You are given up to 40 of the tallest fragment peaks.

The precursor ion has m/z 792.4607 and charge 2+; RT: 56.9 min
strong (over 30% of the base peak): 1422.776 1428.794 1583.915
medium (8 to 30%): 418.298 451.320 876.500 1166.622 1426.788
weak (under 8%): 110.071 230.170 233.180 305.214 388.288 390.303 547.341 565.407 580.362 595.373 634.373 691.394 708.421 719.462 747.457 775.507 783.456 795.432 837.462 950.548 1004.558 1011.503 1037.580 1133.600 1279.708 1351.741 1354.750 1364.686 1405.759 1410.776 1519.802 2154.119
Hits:
#1 (tmtpro)-IESLEQEK(tmtpro): near certain
Modifications: a TMTpro tag on the N-terminus and a TMTpro tag on K8
Precursor mass error: +0.3 ppm
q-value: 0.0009
From protein: Protein phosphatase 1 regulatory subunit 12A (Ppp1r12a, Q10728)
Protein's organism: Rattus norvegicus
Observed mass: 1582.907 Da
Order not fixed by the main ion series: none
Matched peaks: 1583.915 -> prec; 451.320 -> y(1); 876.500 -> b(5); 418.298 -> b(1); 1166.622 -> y(7); 1133.600 -> b(7); 305.214 -> tag ion; 837.462 -> y(4); 547.341 -> b(2); 1004.558 -> b(6); 1037.580 -> y(6); 708.421 -> y(3); 634.373 -> b(3); 580.362 -> y(2); 747.457 -> b(4); 390.303 -> a(1); 783.456 -> prec-H2O^2; 950.548 -> y(5); 691.394 -> y(3)-NH3; 719.462 -> a(4)

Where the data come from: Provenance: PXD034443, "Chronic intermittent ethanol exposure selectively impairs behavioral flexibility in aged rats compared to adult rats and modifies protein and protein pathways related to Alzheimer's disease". The material is from Rattus norvegicus. The sample: material: hippocampus; time: young adult (8 weeks old at start); tmt mix: ethanol gavage and water gavage rats; fraction: 20. Protein digestion was performed with trypsin. Data acquired on Q Exactive HF.